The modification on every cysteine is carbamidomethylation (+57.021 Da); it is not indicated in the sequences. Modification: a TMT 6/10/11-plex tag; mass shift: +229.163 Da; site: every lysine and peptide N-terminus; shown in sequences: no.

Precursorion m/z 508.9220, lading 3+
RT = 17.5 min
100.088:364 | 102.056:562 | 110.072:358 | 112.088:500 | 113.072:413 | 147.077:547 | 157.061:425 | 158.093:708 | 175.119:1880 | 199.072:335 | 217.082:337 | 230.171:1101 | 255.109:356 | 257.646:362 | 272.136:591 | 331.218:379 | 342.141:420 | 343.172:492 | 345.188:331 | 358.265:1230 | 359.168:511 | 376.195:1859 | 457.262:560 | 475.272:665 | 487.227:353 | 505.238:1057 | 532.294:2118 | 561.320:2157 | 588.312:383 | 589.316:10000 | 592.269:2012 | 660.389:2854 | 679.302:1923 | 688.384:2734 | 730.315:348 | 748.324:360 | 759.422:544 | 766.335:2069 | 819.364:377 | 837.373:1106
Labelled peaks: imm(E) 102.06, imm(R-NH3) 112.09, y1-NH3 158.09, y1 175.12, internal SE-H2O 199.07, internal SE 217.08, whole tag 230.17, y2-NH3 272.14, b1 331.22, y3-NH3 359.17, y3 376.20, b3-H2O 457.26, b3 475.27, y4-H2O 487.23, y4 505.24, b4 532.29, a5 561.32, b5 589.32, y5 592.27, a6 660.39, y6 679.30, b6 688.38, y7-H2O 748.32, b7 759.42, y7 766.34, y8-H2O 819.36, y8 837.37
ID: TGSGGVASSSESNR (prob. 0.99)
Calculated mass: 1523.7379 Da; Precursor error: +4.1 ppm; Matched intensity: 87%; Backbone bonds with an ion: 11 of 13; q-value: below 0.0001; Taxon: Mus musculus; Residues the ladder does not order: G2-S3, S12-N13

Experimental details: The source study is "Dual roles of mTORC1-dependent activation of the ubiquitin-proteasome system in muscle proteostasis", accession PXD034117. Taxonomy: Mus musculus. Conditions of this sample: material: skeletal muscle. Protein cleavage by trypsin. Data were collected on Q Exactive HF.